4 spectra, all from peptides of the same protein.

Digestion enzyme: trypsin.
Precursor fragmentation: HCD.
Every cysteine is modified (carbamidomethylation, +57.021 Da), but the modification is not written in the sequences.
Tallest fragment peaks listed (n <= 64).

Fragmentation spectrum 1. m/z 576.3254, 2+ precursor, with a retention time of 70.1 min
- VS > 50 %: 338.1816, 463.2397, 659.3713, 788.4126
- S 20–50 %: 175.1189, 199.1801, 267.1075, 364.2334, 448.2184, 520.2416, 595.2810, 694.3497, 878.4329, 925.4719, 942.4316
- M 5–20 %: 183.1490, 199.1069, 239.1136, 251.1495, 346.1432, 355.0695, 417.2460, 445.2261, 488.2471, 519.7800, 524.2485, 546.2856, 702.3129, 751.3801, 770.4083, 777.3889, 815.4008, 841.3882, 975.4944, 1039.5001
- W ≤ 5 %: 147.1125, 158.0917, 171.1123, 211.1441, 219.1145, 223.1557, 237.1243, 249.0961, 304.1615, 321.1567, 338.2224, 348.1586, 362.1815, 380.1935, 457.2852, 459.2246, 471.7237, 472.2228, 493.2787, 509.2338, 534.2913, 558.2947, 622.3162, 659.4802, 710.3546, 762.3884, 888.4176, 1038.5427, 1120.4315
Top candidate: ILHELELER
Estimated probability: 0.99
Annotation:
m/z 158.0917: y1-NH3
m/z 175.1189: y1
m/z 199.1801: a2
m/z 223.1557: int LH-CO
m/z 239.1136: int HE-CO
m/z 249.0961: int HE-H2O
m/z 251.1495: int LH
m/z 267.1075: int HE
m/z 304.1615: y2
m/z 362.1815: int LHE-H2O
m/z 364.2334: b3
m/z 380.1935: int LHE
m/z 417.2460: y3
m/z 463.2397: y7++
m/z 493.2787: b4
m/z 509.2338: int HELE
m/z 519.7800: y8++
m/z 546.2856: y4
m/z 659.3713: y5
m/z 770.4083: y6-H2O
m/z 788.4126: y6
m/z 925.4719: y7
Likely interfering peptide: IPTM(ox)VAADYR [z=2] - b2 211.1441, y2 338.1816, b4 459.2246, y4 524.2485, b5 558.2947, y5 595.2810, y6 694.3497, b8 815.4008, y7 841.3882, y8 942.4316

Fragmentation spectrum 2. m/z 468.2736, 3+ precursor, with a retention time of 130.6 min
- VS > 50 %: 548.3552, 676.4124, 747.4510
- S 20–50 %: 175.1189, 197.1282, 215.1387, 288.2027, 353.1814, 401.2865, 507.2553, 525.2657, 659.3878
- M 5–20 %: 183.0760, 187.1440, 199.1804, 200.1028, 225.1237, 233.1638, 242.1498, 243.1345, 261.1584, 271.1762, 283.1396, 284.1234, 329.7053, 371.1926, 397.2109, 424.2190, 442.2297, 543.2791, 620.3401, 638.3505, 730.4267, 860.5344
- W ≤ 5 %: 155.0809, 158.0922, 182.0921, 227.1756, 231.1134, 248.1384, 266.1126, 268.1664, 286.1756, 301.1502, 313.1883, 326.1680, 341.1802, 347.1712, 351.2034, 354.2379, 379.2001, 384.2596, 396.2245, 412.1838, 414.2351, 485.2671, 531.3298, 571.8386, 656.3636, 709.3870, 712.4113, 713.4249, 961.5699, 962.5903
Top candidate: EIQATIAQFLIR
Estimated probability: 0.90
Other candidates: EIQATIAQFLLR (0.10)
Leucine and isoleucine cannot be told apart here.
Annotation, assuming the first:
m/z 158.0922: y1-NH3
m/z 175.1189: y1
m/z 199.1804: int LI-CO
m/z 200.1028: int QA
m/z 215.1387: a2
m/z 225.1237: b2-H2O
m/z 227.1756: int LI
m/z 233.1638: int FL-CO
m/z 242.1498: int IQ
m/z 243.1345: b2
m/z 261.1584: int FL
m/z 268.1664: int ATI-H2O
m/z 271.1762: y2-NH3
m/z 283.1396: int QAT-H2O
m/z 286.1756: int ATI
m/z 288.2027: y2
m/z 301.1502: int QAT
m/z 313.1883: int IQA
m/z 347.1712: int AQF
m/z 353.1814: b3-H2O
m/z 371.1926: b3
m/z 384.2596: y3-NH3
m/z 401.2865: y3
m/z 414.2351: a4
m/z 424.2190: b4-H2O
m/z 442.2297: b4
m/z 525.2657: b5-H2O
m/z 531.3298: y4-NH3
m/z 543.2791: b5
m/z 548.3552: y4
m/z 571.8386: y10-H2O++
m/z 638.3505: b6-H2O
m/z 656.3636: b6
m/z 659.3878: y5-NH3
m/z 676.4124: y5
m/z 709.3870: b7-H2O
m/z 730.4267: y6-NH3
m/z 747.4510: y6
m/z 860.5344: y7

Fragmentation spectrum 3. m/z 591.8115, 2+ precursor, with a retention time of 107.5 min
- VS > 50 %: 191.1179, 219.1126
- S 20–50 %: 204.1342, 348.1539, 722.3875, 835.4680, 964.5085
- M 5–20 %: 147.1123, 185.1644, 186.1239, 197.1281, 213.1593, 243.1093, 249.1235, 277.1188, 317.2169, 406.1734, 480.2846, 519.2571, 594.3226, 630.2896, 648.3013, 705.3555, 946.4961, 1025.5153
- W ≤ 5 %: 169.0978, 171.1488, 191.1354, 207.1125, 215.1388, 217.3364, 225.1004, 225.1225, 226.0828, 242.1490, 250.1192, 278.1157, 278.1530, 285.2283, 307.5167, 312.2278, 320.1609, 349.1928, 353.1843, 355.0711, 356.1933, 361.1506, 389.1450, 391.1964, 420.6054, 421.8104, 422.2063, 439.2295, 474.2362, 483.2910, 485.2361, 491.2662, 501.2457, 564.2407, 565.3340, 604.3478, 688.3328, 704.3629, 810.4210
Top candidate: AFEIQNYIGK
Estimated probability: 0.99
Annotation:
m/z 147.1123: y1
m/z 186.1239: y2-H2O
m/z 191.1179: a2
m/z 204.1342: y2
m/z 219.1126: b2
m/z 242.1490: int IQ
m/z 243.1093: int QN
m/z 249.1235: int FE-CO
m/z 250.1192: int NY-CO
m/z 277.1188: int FE
m/z 278.1157: int NY
m/z 317.2169: y3
m/z 320.1609: a3
m/z 348.1539: b3
m/z 353.1843: y6-NH3++
m/z 356.1933: int IQN
m/z 391.1964: int NYI
m/z 406.1734: int QNY
m/z 480.2846: y4
m/z 485.2361: int EIQN
m/z 519.2571: int IQNY
m/z 594.3226: y5
m/z 705.3555: y6-NH3
m/z 722.3875: y6
m/z 835.4680: y7
m/z 946.4961: y8-H2O
m/z 964.5085: y8

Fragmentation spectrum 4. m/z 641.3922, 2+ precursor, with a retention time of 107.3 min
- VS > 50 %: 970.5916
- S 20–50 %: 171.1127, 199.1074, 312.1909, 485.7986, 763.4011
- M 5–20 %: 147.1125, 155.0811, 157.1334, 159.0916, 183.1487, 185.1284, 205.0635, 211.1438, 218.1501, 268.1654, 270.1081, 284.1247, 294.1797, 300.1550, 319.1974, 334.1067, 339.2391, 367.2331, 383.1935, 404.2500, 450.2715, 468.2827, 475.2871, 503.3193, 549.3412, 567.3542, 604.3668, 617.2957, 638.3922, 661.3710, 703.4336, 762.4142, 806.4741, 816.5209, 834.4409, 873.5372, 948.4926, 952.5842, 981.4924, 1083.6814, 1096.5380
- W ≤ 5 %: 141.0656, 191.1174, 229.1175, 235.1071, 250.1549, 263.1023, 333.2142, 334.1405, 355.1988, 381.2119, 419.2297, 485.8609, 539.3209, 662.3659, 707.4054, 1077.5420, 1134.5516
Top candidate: TPLPGLVTVASVK
Estimated probability: 0.99
Annotation:
m/z 147.1125: y1
m/z 155.0811: int PG
m/z 171.1127: a2
m/z 183.1487: int PL-CO
m/z 199.1074: b2
m/z 211.1438: int PL
m/z 268.1654: int LPG
m/z 294.1797: b3-H2O
m/z 312.1909: b3
m/z 333.2142: y3
m/z 367.2331: int PGLV
m/z 404.2500: y4
m/z 468.2827: int PGLVT
m/z 485.7986: y10++
m/z 503.3193: y5
m/z 604.3668: y6
m/z 703.4336: y7
m/z 816.5209: y8
m/z 873.5372: y9
m/z 952.5842: y10-H2O
m/z 970.5916: y10
m/z 1083.6814: y11
Likely interfering peptide: M(ox)GEWTWGVTAK [z=2] - b2 205.0635, y2 218.1501, y3 319.1974, b3 334.1067, y5 475.2871, y7 762.4142, y8 948.4926, y9 1077.5420, y10 1134.5516

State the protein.
Ribosome-binding factor A (rbfA, Q6MMS5, Bdellovibrio bacteriovorus).

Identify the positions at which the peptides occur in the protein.
EIQATIAQFLIR (16-27), TPLPGLVTVASVK (31-43), AFEIQNYIGK (75-84), ILHELELER (111-119).

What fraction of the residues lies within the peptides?
Coverage by residue: 44 of 134 (33%).